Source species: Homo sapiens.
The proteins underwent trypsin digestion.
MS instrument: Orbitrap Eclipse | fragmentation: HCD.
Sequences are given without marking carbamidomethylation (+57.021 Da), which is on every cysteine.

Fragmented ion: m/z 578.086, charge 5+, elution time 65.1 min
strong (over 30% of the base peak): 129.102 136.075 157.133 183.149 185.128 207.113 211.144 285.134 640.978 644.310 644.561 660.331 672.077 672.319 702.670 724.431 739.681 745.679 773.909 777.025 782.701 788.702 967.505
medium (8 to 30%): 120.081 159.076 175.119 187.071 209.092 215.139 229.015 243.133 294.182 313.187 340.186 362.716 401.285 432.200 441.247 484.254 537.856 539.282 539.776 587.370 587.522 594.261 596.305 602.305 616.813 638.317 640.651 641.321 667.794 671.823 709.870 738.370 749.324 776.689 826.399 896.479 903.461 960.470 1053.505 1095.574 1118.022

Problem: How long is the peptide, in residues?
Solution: Residues: 25.

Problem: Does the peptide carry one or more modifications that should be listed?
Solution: No reportable modification.

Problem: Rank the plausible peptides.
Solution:
- ALQPLEEGEDEEKVSHQAGDHWLIR	99%

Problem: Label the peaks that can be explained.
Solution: 157.133 a2; 159.076 int(EG-CO); 175.119 y1; 183.149 int(PL-CO); 185.128 b2; 187.071 int(EG); 211.144 int(PL); 215.139 int(LE-CO); 243.133 int(LE); 294.182 y4 2+; 313.187 b3; 340.186 int(PLE); 362.716 y5 2+; 401.285 y3; 484.254 y8 2+; 539.282 y9-H2O 2+; 539.776 y9-NH3 2+; 587.370 y4; 602.305 y15 3+; 616.813 y10 2+; 640.651 y16 3+; 660.331 y11 2+; 702.670 y18 3+; 709.870 y12 2+; 724.431 y5; 745.679 y19 3+; 773.909 y13 2+; 788.702 y20 3+; 826.399 y21 3+; 896.479 y7; 960.470 b17 2+; 967.505 y8; 1053.505 y18 2+; 1095.574 y9; 1118.022 y19 2+